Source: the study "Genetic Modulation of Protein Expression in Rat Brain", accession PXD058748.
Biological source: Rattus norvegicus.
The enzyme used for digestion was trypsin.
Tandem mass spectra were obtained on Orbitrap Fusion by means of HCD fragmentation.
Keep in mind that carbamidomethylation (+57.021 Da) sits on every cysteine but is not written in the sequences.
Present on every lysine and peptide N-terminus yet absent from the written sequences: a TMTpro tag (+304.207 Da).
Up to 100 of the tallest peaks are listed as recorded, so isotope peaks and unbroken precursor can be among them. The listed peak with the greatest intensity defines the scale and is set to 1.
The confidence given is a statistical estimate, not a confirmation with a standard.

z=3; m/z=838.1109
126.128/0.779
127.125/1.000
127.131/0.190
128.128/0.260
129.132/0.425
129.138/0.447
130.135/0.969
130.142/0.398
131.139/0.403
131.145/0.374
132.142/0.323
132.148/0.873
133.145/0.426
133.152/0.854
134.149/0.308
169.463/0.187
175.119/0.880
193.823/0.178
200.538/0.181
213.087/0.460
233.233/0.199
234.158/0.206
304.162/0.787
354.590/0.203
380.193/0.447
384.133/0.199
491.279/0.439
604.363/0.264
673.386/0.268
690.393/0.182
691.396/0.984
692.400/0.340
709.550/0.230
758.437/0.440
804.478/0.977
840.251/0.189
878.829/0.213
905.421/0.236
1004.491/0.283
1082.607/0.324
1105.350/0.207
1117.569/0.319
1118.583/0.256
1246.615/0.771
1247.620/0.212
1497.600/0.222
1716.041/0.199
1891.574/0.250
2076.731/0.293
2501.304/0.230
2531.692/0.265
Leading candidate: ADLSIPDLHEIVTEELEER [almost certain, 99%]
Calculated mass: 2511.3029 Da
Precursor error: +3.2 ppm
Order not fixed by the main ion series: A1-D2, P6-H9, T13-E17
Assigned peaks:
175.12	y1
304.16	y2
905.42	y7
1004.49	y8
1117.57	y9
1246.62	y10
491.28	b2
604.36	b3
691.40	b4
804.48	b5
673.39	b4-H2O
213.09	int. PD
380.19	int. LHE
126.13	reporter ion
127.13	reporter ion
127.13	reporter ion
128.13	reporter ion
129.13	reporter ion
129.14	reporter ion
130.14	reporter ion
130.14	reporter ion
131.14	reporter ion
131.15	reporter ion
132.14	reporter ion
132.15	reporter ion
133.15	reporter ion
133.15	reporter ion
134.15	reporter ion
692.40	b4 13C
1247.62	y10 13C